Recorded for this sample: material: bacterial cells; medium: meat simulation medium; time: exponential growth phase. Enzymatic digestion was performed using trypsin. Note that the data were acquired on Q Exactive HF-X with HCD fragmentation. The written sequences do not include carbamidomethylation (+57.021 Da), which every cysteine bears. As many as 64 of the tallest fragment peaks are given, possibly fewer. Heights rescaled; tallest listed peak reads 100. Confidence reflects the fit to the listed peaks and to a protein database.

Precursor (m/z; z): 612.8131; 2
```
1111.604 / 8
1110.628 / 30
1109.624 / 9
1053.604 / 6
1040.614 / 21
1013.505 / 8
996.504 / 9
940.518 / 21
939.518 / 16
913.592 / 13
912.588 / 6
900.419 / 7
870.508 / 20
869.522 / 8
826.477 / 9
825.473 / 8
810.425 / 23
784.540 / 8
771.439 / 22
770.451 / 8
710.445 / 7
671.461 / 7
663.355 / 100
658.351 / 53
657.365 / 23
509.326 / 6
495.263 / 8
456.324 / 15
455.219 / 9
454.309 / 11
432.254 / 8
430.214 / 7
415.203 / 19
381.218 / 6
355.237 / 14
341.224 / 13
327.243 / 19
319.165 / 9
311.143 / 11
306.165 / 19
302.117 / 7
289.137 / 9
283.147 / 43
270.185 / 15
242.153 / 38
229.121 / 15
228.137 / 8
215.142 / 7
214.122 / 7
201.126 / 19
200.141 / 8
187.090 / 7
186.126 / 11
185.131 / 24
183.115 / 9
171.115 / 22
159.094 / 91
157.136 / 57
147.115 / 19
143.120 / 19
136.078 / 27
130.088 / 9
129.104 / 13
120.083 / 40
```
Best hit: LDWFPANFSK [0.99]
Protein: ABC transporter ATP-binding protein (RAK27_15620, A0AAW9K777) | Taxon: Carnobacterium maltaromaticum | Order taken from the database: L1-D2, P5-A6, F8-S9
Annotation: 120.083 imm F; 129.104 y1-H2O+; 130.088 y1-NH3+; 147.115 y1+; 159.094 imm W; 201.126 a2+; 229.121 b2+; 381.218 y3+; 415.203 b3+; 430.214 int(FPAN); 495.263 y4+; 663.355 y6+; 810.425 y7+; 996.504 y8+
Looks chimeric with: AIGLVIPELNGK/2 at m/z 612.38, with 185.131 b2+; 242.153 b3+; 355.237 b4+; 454.309 b5+; 657.365 y6+; 770.451 y7+; 869.522 y8+